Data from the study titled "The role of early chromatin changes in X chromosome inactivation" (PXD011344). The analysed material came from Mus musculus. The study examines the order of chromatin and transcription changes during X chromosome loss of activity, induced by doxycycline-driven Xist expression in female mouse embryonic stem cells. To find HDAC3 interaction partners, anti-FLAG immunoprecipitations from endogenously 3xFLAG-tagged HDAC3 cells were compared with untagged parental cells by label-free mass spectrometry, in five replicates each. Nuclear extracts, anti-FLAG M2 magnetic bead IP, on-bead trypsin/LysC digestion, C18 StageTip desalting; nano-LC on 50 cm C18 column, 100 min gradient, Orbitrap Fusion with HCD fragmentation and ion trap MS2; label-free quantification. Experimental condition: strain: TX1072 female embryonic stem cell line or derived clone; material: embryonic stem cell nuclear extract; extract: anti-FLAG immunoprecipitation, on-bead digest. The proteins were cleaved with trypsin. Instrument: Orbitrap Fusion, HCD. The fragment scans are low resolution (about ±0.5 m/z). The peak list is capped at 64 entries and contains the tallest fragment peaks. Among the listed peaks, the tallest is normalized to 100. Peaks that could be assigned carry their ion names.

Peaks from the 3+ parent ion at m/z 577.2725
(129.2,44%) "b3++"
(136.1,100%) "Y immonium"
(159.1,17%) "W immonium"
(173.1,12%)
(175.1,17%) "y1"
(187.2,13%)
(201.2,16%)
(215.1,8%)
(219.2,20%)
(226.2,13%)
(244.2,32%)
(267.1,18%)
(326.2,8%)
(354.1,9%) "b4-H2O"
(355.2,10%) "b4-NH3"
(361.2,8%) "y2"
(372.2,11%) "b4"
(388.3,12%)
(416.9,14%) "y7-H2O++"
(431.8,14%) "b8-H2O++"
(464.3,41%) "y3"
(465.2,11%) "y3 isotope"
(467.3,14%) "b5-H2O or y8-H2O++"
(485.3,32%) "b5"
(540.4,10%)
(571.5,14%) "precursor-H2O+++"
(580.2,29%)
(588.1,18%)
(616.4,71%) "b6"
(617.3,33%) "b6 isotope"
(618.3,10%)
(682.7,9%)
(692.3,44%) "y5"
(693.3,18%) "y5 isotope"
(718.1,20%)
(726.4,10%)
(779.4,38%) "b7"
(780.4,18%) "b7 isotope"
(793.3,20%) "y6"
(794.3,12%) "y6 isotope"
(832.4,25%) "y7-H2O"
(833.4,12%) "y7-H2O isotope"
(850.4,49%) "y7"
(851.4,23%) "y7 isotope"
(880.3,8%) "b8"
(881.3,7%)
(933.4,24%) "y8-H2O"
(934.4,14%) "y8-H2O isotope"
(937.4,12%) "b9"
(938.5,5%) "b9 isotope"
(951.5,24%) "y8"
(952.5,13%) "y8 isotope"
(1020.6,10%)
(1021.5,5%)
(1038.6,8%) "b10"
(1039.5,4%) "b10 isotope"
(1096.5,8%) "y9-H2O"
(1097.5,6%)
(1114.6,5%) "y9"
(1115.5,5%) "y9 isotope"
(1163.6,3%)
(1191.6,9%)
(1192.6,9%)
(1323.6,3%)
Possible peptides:
1. KGADIMYTGTLDCWR (very high, 99%)
Elemental formula: C75H116N20O23S2 | Calculated mass: 1728.7964 Da | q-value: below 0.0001 | Protein match: ADP/ATP translocase 1 (Slc25a4, P48962) | Protein's organism: Mus musculus | Observed mass: 1728.796 Da